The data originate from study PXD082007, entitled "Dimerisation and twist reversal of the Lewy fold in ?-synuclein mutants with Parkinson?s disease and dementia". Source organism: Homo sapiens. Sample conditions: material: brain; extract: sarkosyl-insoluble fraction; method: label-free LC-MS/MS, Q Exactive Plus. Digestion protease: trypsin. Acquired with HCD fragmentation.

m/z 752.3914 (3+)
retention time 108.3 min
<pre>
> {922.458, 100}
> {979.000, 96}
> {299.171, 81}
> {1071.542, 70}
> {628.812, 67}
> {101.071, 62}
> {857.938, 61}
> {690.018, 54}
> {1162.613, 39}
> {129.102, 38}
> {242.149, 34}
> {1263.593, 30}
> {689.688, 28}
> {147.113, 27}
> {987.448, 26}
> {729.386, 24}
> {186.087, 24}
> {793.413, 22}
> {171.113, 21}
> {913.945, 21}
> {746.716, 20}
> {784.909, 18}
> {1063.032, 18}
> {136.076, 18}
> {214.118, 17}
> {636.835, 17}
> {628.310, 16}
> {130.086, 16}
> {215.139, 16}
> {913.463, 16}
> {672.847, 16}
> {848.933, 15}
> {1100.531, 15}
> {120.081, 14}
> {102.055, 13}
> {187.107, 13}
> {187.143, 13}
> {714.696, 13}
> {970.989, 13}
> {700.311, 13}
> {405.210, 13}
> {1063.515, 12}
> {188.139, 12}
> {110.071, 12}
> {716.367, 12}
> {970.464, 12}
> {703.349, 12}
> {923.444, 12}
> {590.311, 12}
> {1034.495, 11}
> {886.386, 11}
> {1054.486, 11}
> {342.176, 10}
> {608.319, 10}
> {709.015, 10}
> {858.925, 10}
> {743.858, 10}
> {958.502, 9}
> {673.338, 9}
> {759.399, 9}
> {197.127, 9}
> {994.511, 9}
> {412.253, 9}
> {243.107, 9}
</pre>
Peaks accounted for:
* 147.113 = y1+
* 608.319 = y11++
* 672.847 = y12++
* 729.386 = y13++
* 793.413 = y14++
* 857.938 = y15++
* 922.458 = y16++
* 979.000 = y17++
* 1071.542 = y19++
* 714.696 = y19+++
* 171.113 = b2+
* 299.171 = b3+
* 412.253 = b4+
* 129.102 = y1-H2O+
* 130.086 = y1-NH3+
* 784.909 = y14-NH3++
* 848.933 = y15-H2O++
* 913.463 = y16-H2O++
* 913.945 = y16-NH3++
* 1063.032 = y19-NH3++
* 746.716 = p-NH3+++
* 186.087 = int. GQ
* 214.118 = int. AAA
* 242.149 = int. QL
* 101.071 = imm Q
* 102.055 = imm E
Candidate: IGQLEEQLEQEAKERAAANK (almost certain, 99%)
Modifications: none | Monoisotopic mass: 2254.1553 Da | Error: -1.3 ppm | Cleavages seen: 10 of 19 | Neutral mass: 2254.152 Da